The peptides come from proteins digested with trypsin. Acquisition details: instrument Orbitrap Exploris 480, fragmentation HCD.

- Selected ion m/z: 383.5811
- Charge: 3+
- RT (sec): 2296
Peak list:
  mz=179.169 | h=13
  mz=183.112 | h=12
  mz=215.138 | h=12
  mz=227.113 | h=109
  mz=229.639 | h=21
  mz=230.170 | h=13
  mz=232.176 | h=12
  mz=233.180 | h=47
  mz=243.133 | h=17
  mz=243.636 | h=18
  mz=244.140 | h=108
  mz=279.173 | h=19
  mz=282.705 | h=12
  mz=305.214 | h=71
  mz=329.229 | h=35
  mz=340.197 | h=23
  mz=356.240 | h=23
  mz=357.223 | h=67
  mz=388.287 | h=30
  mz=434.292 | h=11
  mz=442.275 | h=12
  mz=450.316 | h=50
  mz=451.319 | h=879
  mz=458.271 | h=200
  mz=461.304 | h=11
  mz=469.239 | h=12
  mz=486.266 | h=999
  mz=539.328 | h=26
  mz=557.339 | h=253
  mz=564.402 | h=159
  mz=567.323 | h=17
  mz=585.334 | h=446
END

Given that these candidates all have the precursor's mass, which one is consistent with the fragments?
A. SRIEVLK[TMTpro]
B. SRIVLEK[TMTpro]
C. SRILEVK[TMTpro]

Best fit: A
Match counts for b and y ions: 8 for A, 3 for B and 3 for C.

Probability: 99%
Annotation:
| m/z | ion |
|---|---|
| 215.138 | int(IE-CO) |
| 227.113 | b2-NH3 |
| 243.133 | int(IE) |
| 243.636 | b4^2 |
| 244.140 | b2 |
| 282.705 | y2^2 |
| 305.214 | whole tag |
| 329.229 | a3 |
| 340.197 | b3-NH3 |
| 357.223 | b3 |
| 434.292 | y1-NH3 |
| 451.319 | y1 |
| 458.271 | a4 |
| 469.239 | b4-NH3 |
| 486.266 | b4 |
| 557.339 | a5 |
| 564.402 | y2 |
| 567.323 | b5-H2O |
| 585.334 | b5 |